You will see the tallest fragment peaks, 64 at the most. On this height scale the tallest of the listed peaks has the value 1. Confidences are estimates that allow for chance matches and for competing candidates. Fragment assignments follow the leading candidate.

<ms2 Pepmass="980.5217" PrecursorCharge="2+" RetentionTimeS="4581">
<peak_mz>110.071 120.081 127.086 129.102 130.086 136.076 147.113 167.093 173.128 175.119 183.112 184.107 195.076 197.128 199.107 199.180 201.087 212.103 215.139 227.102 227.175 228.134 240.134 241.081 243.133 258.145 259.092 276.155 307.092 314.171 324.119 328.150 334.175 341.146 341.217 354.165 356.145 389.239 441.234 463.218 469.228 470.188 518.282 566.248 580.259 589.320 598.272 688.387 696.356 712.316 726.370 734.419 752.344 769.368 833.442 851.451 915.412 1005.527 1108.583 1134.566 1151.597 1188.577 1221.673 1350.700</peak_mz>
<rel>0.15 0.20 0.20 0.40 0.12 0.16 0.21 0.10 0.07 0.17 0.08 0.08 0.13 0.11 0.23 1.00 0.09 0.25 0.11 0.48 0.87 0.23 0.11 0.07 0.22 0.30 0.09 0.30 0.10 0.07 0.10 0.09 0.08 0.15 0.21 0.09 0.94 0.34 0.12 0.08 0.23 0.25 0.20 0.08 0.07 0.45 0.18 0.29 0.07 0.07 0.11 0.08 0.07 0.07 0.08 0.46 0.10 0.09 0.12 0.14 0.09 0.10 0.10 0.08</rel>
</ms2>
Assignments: a_1 = 129.102, y_1-NH3 = 130.086, imm(Y) = 136.076, y_1 = 147.113, y_2-H2O = 258.145, y_2 = 276.155, int(AEI) = 314.171, int(YVA) = 334.175, int(NPE) = 341.146, int(PEE) = 356.145, y_3 = 389.239, int(YVAE) = 463.218, int(PEEI) = 469.228, int(NPEE) = 470.188, y_4 = 518.282, y_5 = 589.320, int(PEEIE) = 598.272, y_6 = 688.387, int(PEEIEK) = 726.370, y_7-H2O = 833.442, y_7 = 851.451, y_9 = 1108.583, y_10 = 1221.673
Rank 1: (carb)-ILNPEEIEKYVAEIEK
Estimated confidence: 0.60
Alternatives: ILNPEEIEK(carb)YVAEIEK (prob. 0.40)
Localization is not certain.
From protein: Proteasome subunit alpha type-7 (PSMA7, O14818); Location: 219-234; Protein's organism: Homo sapiens; Neutral mass: 1959.029 Da

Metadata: Sample source (organism): Homo sapiens. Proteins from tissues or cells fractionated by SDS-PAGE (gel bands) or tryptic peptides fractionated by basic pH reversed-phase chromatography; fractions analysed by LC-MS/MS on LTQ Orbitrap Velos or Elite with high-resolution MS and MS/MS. Enzyme: trypsin. MS/MS fragmentation: HCD.